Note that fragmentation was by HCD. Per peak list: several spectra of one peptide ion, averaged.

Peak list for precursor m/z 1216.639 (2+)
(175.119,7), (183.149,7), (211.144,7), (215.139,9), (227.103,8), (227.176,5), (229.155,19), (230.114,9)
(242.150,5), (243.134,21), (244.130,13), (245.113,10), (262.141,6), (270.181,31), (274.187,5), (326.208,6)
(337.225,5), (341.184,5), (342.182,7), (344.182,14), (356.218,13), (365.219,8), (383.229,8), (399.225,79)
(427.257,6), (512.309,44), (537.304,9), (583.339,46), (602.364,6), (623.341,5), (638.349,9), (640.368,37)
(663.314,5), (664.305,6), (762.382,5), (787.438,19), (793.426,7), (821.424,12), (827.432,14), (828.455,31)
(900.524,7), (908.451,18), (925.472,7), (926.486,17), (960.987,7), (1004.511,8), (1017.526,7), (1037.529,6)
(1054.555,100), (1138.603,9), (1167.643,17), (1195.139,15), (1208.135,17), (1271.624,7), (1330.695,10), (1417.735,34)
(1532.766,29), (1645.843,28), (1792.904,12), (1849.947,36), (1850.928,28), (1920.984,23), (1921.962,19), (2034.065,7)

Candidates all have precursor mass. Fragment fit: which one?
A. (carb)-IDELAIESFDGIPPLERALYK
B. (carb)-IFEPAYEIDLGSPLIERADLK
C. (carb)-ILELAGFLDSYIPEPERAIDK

C, peptide (carb)-ILELAGFLDSYIPEPERAIDK. Totals of matched b and y ions: 2 for A, 2 for B and 24 for C.

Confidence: 0.99
Ion assignments: 183.149 [int(IP-CO)] | 211.144 [int(IP)] | 215.139 [int(LE-CO)] | 227.103 [int(PE)] | 242.150 [int(LAG)] | 243.134 [int(LE)] | 244.130 [y2-H2O] | 245.113 [y2-NH3] | 262.141 [y2] | 270.181 [b2] | 356.218 [int(LEL)] | 399.225 [b3] | 427.257 [int(LELA)] | 512.309 [b4] | 583.339 [b5] | 602.364 [y5] | 640.368 [b6] | 787.438 [b7] | 828.455 [y7] | 900.524 [b8] | 925.472 [y16^2+] | 960.987 [y17^2+] | 1017.526 [y18^2+] | 1037.529 [y9-NH3] | 1054.555 [y9] | 1138.603 [y20^2+] | 1167.643 [y10] | 1208.135 [precursor-NH3^2+] | 1330.695 [y11] | 1417.735 [y12] | 1532.766 [y13] | 1645.843 [y14] | 1792.904 [y15] | 1849.947 [y16] | 1850.928 [y16 M+1] | 1920.984 [y17] | 1921.962 [y17 M+1] | 2034.065 [y18]